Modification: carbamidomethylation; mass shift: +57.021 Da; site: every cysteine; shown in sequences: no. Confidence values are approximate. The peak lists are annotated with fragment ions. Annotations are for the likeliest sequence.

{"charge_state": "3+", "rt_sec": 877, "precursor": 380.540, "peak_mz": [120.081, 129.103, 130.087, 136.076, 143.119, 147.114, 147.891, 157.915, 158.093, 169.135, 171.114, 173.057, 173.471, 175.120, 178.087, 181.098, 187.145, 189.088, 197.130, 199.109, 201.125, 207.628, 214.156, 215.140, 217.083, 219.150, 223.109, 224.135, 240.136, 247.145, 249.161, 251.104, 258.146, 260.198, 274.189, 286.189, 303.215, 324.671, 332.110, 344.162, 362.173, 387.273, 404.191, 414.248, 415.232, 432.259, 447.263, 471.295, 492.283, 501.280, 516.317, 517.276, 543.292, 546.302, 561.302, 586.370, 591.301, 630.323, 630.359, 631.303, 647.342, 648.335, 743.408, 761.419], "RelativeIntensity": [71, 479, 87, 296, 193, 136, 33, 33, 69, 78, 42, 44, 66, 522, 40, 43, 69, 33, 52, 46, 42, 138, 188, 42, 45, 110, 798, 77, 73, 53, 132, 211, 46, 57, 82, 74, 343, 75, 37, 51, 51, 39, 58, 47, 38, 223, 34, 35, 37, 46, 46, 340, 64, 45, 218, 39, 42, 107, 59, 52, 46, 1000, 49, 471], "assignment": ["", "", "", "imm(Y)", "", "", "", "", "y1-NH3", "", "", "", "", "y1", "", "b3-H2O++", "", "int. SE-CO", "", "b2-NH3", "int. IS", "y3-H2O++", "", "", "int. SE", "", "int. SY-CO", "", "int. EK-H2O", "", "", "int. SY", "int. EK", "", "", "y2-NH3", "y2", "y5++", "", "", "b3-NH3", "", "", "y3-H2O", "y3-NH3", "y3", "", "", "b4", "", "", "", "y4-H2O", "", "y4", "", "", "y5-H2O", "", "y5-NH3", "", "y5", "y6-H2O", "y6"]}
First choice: KSYISEEKR (0.99)
Molecular formula: C49H82N14O17 | Bonds covered: 6 of 8 | Precursor neutral mass: 1138.598 Da | Order not shown by the fragments: K1-Y3

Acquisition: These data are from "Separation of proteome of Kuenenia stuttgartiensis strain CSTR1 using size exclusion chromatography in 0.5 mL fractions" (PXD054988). Sampled organism(s): Candidatus Kuenenia stuttgartensis. Experimental condition: run type: fraction series; strain: CSTR1; material: cell extract; extract: size exclusion fraction F4 (0.5 mL); fraction: F4. Peptides were produced with trypsin as the protease. The fragmentation method was HCD, and the measurements were made on Orbitrap Fusion.